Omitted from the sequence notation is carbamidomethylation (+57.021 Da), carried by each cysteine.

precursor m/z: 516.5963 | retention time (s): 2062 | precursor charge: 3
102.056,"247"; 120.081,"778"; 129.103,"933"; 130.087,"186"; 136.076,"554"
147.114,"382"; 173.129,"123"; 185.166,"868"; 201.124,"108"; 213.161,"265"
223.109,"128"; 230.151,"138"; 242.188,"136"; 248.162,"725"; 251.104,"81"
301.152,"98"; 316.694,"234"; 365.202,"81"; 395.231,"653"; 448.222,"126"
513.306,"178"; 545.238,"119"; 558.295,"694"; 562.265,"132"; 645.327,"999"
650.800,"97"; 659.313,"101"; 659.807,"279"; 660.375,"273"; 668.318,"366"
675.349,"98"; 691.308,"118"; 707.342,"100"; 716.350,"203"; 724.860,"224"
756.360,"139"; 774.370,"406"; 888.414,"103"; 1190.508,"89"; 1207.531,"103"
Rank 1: VLKGDFNESYFTK
Reliability: confident
Next best: none close
Mods: none; Molecular formula: C72H106N16O22; Calculated monoisotopic mass: 1546.7668 Da; Intensity explained: 90%; Backbone bonds with an ion: 11 of 12; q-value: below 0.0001; Measured neutral mass: 1546.767 Da; Residues whose order the peaks leave open: G4-D5
Labelled peaks: imm(E) = 102.06, imm(F) = 120.08, y1-H2O = 129.10, y1-NH3 = 130.09, imm(Y) = 136.08, y1 = 147.11, a2 = 185.17, b2 = 213.16, internal-SY-CO = 223.11, y2-H2O = 230.15, internal-LK = 242.19, y2 = 248.16, internal-SY = 251.10, internal-KGD = 301.15, y3 = 395.23, internal-KGDF = 448.22, b5 = 513.31, y4 = 558.30, y5 = 645.33, y11-H2O²⁺ = 659.31, y11-NH3²⁺ = 659.81, b6 = 660.38, y11²⁺ = 668.32, y12-NH3²⁺ = 716.35, y12²⁺ = 724.86, y6-H2O = 756.36, y6 = 774.37, y7 = 888.41, y10-NH3 = 1190.51, y10 = 1207.53

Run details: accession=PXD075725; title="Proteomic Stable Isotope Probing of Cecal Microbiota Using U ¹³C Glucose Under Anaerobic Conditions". Conditions of this sample: organism: mouse cecal microbiota; treatment: 100% U-13C glucose labelling; medium: deoxygenated M9 medium with 0.3 g/L sodium thioglycolate; setting: anaerobic incubation. Digested with trypsin. Spectra were acquired by HCD fragmentation; the instrument was Orbitrap Fusion Lumos.